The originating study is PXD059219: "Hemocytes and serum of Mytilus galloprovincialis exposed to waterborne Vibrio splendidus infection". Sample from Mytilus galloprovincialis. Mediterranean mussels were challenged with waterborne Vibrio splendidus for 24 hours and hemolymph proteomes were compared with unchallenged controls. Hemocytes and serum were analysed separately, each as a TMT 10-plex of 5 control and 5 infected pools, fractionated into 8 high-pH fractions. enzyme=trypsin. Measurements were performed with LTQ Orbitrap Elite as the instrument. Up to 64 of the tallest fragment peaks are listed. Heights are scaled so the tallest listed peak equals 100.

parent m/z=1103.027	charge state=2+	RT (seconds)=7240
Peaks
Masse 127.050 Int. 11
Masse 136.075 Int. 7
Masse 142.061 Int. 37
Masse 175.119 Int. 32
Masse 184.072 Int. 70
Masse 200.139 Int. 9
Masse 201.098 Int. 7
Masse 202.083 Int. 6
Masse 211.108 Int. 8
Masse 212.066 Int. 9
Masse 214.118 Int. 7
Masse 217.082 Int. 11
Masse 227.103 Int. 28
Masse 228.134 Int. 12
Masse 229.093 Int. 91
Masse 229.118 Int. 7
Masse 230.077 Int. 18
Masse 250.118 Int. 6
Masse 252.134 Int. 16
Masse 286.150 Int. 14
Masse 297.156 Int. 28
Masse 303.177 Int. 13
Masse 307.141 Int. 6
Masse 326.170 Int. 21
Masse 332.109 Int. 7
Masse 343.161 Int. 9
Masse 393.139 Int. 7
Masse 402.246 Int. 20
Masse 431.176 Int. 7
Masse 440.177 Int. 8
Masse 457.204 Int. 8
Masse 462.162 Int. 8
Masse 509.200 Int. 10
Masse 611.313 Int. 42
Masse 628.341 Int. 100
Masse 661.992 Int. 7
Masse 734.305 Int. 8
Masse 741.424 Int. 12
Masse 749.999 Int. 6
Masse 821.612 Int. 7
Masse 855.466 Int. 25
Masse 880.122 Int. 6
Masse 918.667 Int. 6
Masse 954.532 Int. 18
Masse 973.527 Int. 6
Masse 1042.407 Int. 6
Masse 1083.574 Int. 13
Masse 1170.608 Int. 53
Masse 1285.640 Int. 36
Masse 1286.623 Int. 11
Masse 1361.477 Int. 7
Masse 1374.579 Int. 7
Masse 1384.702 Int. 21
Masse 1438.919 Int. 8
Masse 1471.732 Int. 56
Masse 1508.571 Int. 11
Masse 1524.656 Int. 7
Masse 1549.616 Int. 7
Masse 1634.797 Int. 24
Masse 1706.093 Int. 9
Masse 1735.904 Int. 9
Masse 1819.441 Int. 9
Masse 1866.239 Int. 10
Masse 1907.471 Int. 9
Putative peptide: [+57.0215]-GNIDNYSVDSEVNIPEVQR, probability 60%
Explained peaks:
| m/z | ion |
|---|---|
| 136.075 | immonium Y |
| 175.119 | y1+ |
| 200.139 | NI-CO internal |
| 201.098 | a2+ |
| 202.083 | DN-CO internal |
| 212.066 | b2-NH3+ |
| 214.118 | VN internal |
| 217.082 | SE internal |
| 227.103 | PE internal |
| 228.134 | NI internal |
| 229.093 | b2+ |
| 229.118 | ID internal |
| 230.077 | DN internal |
| 286.150 | y2-NH3+ |
| 303.177 | y2+ |
| 326.170 | PEV internal |
| 332.109 | DSE internal |
| 343.161 | NID internal |
| 393.139 | DNY internal |
| 402.246 | y3+ |
| 431.176 | VDSE internal |
| 440.177 | b4-NH3+ |
| 457.204 | b4+ |
| 611.313 | y5-NH3+ |
| 628.341 | y5+ |
| 734.305 | b6+ |
| 741.424 | y6+ |
| 855.466 | y7+ |
| 954.532 | y8+ |
| 1083.574 | y9+ |
| 1170.608 | y10+ |
| 1285.640 | y11+ |
| 1384.702 | y12+ |
| 1471.732 | y13+ |
| 1634.797 | y14+ |